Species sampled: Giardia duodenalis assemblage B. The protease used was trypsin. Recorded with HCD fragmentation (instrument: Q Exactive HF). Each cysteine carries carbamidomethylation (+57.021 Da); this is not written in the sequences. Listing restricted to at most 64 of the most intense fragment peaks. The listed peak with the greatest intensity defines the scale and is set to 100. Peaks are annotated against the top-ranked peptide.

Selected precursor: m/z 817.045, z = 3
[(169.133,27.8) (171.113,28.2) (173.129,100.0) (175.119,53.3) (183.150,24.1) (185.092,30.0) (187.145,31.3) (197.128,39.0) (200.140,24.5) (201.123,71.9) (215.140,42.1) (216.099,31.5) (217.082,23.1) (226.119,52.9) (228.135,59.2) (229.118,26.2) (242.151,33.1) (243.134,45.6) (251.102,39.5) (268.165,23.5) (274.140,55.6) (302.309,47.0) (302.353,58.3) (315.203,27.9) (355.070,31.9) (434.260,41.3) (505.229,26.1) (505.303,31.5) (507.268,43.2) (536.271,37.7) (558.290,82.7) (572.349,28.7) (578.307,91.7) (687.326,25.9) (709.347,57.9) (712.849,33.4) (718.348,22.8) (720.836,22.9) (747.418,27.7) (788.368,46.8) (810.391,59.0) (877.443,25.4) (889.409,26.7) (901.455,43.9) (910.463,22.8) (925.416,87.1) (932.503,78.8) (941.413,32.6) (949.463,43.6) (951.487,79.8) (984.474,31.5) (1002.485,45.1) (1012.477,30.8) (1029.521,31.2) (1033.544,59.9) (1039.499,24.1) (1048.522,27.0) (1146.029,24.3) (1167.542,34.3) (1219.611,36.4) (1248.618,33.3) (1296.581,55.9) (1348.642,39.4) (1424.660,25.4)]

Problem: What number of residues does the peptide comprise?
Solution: The peptide is 21 residues long.

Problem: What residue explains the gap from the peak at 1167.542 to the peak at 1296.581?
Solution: The separation is 129.039, consistent with glutamate (E) at residue mass 129.043.

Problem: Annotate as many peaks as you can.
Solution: 175.119 = y1 | 507.268 = y4 | 578.307 = y5 | 709.347 = y6 | 810.391 = y7 | 925.416 = y8 | 1167.542 = y10 | 1296.581 = y11 | 1424.660 = y12 | 712.849 = y12^2 | 1146.029 = y19^2 | 949.463 = y16-NH3^2

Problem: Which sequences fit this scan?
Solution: SADNM[Oxidation]YLTIKEEIDTMAANFR (90%)

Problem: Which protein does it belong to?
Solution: Beta-giardin (QR46_3382, A0A132NR71), residues 104 to 124 (other genes whose proteins hold it: 5).

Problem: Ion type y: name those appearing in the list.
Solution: y1, y4, y5, y6, y7, y8, y10, y11, y12 and y19.

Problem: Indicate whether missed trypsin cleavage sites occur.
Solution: After K10; 1 in total.

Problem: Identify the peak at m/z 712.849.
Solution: The peak at m/z 712.849 is the ion y12^2, which here means the last 12 residues (KEEIDTMAANFR), charge 2+.